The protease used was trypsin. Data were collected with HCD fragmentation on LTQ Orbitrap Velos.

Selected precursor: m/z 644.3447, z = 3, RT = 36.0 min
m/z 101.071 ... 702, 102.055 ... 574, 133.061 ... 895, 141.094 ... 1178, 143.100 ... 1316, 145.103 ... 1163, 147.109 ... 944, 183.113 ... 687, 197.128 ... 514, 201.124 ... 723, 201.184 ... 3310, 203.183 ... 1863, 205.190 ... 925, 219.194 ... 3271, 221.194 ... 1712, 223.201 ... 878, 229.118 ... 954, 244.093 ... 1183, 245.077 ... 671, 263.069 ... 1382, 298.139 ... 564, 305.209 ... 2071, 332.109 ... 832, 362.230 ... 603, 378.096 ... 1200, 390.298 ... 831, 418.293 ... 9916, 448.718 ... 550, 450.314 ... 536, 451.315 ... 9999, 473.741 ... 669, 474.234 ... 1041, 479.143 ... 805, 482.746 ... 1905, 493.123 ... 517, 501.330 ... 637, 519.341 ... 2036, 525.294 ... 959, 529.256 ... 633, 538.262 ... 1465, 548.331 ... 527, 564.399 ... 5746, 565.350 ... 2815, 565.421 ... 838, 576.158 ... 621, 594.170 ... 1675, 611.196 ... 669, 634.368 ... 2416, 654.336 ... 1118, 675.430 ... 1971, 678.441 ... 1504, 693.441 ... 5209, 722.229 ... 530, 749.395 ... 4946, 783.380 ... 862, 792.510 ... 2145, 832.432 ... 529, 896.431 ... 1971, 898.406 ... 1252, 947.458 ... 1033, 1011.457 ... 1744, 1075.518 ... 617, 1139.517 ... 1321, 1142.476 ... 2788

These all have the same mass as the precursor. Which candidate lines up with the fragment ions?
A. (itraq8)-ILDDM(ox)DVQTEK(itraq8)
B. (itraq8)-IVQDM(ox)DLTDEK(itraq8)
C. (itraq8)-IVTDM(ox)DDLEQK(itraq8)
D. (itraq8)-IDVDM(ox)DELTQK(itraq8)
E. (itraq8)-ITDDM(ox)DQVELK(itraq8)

E, that is, (itraq8)-ITDDM(ox)DQVELK(itraq8). In terms of matched b and y ions, the counts are 2 for A, 2 for B, 2 for C, 2 for D and 11 for E.

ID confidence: almost certain, 99%
Fragment assignments:
| m/z | ion |
|---|---|
| 451.315 | y1 |
| 564.399 | y2 |
| 693.441 | y3 |
| 792.510 | y4 |
| 418.293 | b1 |
| 519.341 | b2 |
| 634.368 | b3 |
| 749.395 | b4 |
| 896.431 | b5 |
| 1011.457 | b6 |
| 1139.517 | b7 |
| 675.430 | y3-18 |
| 501.330 | b2-18 |
| 832.432 | b5-64 |
| 947.458 | b6-64 |
| 1075.518 | b7-64 |
| 390.298 | a1 |
| 201.124 | int(VE-28) |
| 229.118 | int(VE) |
| 244.093 | int(DQ) |
| 263.069 | int(DM(ox)) |
| 332.109 | int(TDD) |
| 378.096 | int(DDM(ox)) |
| 479.143 | int(TDDM(ox)) |
| 493.123 | int(DDM(ox)D) |
| 101.071 | imm. Q |
| 102.055 | imm. E |
| 305.209 | cleaved tag |